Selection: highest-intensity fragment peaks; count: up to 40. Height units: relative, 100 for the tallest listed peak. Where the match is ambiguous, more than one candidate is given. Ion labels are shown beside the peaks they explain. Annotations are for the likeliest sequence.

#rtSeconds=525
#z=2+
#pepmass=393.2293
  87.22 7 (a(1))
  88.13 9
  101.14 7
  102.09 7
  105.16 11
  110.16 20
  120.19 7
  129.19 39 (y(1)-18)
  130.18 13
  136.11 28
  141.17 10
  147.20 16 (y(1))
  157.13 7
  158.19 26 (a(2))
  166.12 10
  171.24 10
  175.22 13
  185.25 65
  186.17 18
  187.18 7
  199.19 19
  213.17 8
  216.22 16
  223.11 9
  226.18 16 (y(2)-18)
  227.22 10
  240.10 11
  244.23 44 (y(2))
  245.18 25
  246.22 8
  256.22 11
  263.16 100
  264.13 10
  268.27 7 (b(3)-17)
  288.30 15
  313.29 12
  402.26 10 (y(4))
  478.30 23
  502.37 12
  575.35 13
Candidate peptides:
1. NAVVSAPK, probable
Elemental formula: C34H60N10O11 | Calculated monoisotopic mass: 784.4443 Da | Precursor error: -0.3 ppm | Matched intensity: 23% | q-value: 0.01 | Protein match: ATP synthase subunit gamma (552699, A0A7M7RBY2) | Taxon: Apis mellifera | Neutral mass: 784.444 Da | Order not fixed by the main ion series: N1-V4, S5-A6

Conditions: The sample is from Apis mellifera. Conditions of this sample: material: hemocytes; extract: cell-surface tryptic shaving peptides. Digestion was done with trypsin. Run on Orbitrap Exploris 240, fragmented with HCD. MS2 resolution: low (0.5 m/z tolerance).